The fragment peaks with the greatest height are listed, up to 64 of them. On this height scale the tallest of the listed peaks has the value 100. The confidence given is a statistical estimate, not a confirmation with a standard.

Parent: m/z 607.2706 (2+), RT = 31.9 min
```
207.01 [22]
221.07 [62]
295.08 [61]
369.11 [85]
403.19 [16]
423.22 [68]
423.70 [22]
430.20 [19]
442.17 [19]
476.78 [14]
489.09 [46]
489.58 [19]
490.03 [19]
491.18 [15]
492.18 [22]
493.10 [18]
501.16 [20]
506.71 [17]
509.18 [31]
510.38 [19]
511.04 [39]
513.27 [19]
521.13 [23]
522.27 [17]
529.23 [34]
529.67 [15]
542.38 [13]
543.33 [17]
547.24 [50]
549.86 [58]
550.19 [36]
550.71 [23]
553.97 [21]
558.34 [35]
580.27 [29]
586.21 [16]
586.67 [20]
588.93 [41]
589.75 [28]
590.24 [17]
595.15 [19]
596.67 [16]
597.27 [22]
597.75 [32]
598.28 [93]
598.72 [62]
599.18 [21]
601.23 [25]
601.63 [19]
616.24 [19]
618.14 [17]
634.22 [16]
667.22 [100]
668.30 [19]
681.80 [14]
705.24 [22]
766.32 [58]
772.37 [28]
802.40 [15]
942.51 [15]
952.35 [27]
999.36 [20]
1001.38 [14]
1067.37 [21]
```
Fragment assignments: 509.18: y4; 580.27: y5 +A; 667.22: y6 +S; 766.32: y7 +V; 952.35: y9 +GE; 476.78: y9++; 550.19: y10++ +F; 547.24: b6; 634.22: b7 +S; 705.24: b8 +A; 1067.37: b11 +CQM; 492.18: y4-NH3; 430.20: b5-H2O; 529.23: b6-H2O; 616.24: b7-H2O; 598.28: precursor-H2O++; 668.30: y6 M+1
Putative peptide: GGFGEVSACQMK (confidence 99%)
PTMs: none; Chemical formula: C50H80N14O17S2; Theoretical neutral mass: 1212.5267 Da; Precursor mass error: -0.1 ppm; Intensity explained: 32%; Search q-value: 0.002; Protein match: Rhodopsin kinase GRK1 (Grk1, Q9WVL4); Position in protein: 199-210; Order taken from the database: G4-E5, C9-M11

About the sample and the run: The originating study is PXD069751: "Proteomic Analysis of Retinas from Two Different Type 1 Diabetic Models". Organism of origin: Mus musculus. The peptides come from proteins digested with trypsin. MS instrument: Orbitrap Eclipse | fragmentation: CID. Fragment m/z values are accurate only to about 0.5.